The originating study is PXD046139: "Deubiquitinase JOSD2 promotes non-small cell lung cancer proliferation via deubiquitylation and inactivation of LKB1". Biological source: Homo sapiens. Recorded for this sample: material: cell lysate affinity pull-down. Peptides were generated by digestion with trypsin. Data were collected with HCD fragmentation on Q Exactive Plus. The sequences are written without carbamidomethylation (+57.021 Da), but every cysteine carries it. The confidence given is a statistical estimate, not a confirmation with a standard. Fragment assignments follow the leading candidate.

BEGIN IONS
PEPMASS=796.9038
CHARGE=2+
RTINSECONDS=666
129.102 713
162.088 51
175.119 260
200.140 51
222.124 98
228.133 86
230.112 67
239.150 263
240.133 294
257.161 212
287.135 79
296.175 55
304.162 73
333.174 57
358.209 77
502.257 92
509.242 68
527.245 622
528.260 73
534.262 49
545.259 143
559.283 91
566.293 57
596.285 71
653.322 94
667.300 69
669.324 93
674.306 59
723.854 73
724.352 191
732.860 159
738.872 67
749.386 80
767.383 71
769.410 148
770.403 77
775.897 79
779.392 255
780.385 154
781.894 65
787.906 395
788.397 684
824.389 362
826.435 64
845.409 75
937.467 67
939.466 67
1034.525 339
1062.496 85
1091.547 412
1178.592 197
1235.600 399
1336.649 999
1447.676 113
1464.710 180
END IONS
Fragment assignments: 175.119 y1, 304.162 y2, 566.293 y4, 653.322 y5, 824.389 y7, 937.467 y8, 1034.525 y9, 1091.547 y10, 1178.592 y11, 1235.600 y12, 1336.649 y13, 1464.710 y14, 732.860 y14 2+, 257.161 b2, 358.209 b3, 502.257 b5, 559.283 b6, 769.410 b8, 826.435 b9, 287.135 y2-NH3, 1447.676 y14-NH3, 723.854 y14-H2O 2+, 724.352 y14-NH3 2+, 239.150 b2-H2O, 240.133 b2-NH3, 787.906 precursor-H2O 2+, 788.397 precursor-NH3 2+, 230.112 internal-QT
Leading candidate: KQTGSGPLGNSYVER (almost certain)
Mods: none
Formula: C67H109N21O24
Precursor mass error: -1.5 ppm
Intensity explained: 65%
Source protein: Death domain-associated protein 6 (DAXX, Q9UER7)
Location: 637-651
Measured neutral mass: 1591.793 Da
Order not shown by the fragments: Y12-V13